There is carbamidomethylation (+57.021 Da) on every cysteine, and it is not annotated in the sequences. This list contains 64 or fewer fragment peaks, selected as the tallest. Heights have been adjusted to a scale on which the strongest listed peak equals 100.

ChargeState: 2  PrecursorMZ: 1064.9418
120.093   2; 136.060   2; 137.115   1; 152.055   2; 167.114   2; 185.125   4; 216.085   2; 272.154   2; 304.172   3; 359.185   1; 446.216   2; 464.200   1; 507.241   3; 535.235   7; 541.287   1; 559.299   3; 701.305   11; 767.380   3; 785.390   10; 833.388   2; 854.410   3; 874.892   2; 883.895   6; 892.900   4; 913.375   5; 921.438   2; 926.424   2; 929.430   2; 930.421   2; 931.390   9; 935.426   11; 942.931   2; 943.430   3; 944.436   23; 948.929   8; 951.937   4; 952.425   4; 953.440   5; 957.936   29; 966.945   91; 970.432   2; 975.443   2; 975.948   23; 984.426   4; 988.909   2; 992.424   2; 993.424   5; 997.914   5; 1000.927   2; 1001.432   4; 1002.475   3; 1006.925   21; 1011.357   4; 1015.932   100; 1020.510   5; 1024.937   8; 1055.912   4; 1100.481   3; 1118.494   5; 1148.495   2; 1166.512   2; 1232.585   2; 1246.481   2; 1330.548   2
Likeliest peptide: R[+10.0083]HCAPS[+79.9663]PDR[+10.0083]S[+79.9663]PELSSSR[+10.0083], probability 99%
PTMs: a heavy SILAC label on R1, phosphorylation on S6, a heavy SILAC label on R9, phosphorylation on S10 and a heavy SILAC label on R17 | Formula: C59[13C]18H129N17[15N]12O34P2S | Calculated mass: 2127.8701 Da | Precursor error: -0.5 ppm | Matched intensity: 37% | Bonds covered: 10 of 16 | Taxon: Homo sapiens | Precursor neutral mass: 2127.869 Da
Ion assignments: {"1015.932": "precursor-H3PO4++", "701.305": "b6-H3PO4", "785.390": "y7", "535.235": "b4", "1020.510": "y9-H3PO4", "1118.494": "y9", "1011.357": "b8", "1055.912": "precursor-H2O++", "185.125": "y1", "559.299": "y5", "1100.481": "y9-H2O", "767.380": "y7-H2O", "854.410": "y8-H3PO4", "304.172": "b2", "507.241": "a4", "1232.585": "y11-H3PO4", "1246.481": "b10-H3PO4", "446.216": "y4", "272.154": "y2", "167.114": "y1-H2O", "541.287": "y5-H2O", "359.185": "y3", "464.200": "b3"}

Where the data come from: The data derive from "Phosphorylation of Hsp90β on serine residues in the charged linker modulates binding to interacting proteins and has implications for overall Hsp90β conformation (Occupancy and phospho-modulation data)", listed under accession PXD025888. Species sampled: Homo sapiens. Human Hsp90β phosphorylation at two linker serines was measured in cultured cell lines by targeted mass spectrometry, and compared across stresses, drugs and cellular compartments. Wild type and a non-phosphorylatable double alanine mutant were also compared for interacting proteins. The instrument was Orbitrap Fusion.